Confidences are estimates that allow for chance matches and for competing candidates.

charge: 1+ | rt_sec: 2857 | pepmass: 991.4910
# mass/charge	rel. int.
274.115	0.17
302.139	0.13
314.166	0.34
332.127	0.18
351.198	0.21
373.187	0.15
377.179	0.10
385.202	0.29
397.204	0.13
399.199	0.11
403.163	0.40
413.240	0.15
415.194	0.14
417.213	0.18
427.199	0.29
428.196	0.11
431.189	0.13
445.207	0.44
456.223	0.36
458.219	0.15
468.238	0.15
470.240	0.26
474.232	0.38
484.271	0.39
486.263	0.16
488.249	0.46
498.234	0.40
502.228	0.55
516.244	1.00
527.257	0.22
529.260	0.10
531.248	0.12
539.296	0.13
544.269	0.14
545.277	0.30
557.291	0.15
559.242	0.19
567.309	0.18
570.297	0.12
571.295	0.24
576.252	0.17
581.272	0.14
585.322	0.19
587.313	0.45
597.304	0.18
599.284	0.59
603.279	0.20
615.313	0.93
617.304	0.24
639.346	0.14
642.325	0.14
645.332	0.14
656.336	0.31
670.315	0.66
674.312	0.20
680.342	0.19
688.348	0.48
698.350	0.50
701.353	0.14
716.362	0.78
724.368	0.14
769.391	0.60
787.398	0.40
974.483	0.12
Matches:
1. EIAMAVTAW [0.99]
Calculated monoisotopic mass: 990.4845 Da; Precursor error: -0.7 ppm; Matched intensity: 42%; Cleavages seen: 6 of 8; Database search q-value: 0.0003; Taxon: Homo sapiens; Neutral mass: 990.484 Da; Residues whose order the peaks leave open: E1-A3
Explained peaks: internal AMA at 274.115; b3 at 314.166; internal AMAV at 373.187; y3 at 377.179; a4 at 417.213; b4-H2O at 427.199; b4-H2O isotope at 428.196; b4 at 445.207; a5 at 488.249; b5-H2O at 498.234; b5 at 516.244; a6 at 587.313; b6-H2O at 597.304; b6 at 615.313; b7-H2O at 698.350; b7 at 716.362; b8-H2O at 769.391; b8 at 787.398

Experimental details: Organism(s): Homo sapiens. Recorded for this sample: material: pleural effusion cells; clinical group: epithelioid malignant pleural mesothelioma; extract: HLA class I peptides (W6/32 immunoprecipitation). Peptides analyzed as is, no protease digest. Which instrument? Bruker Daltonics timsTOF series.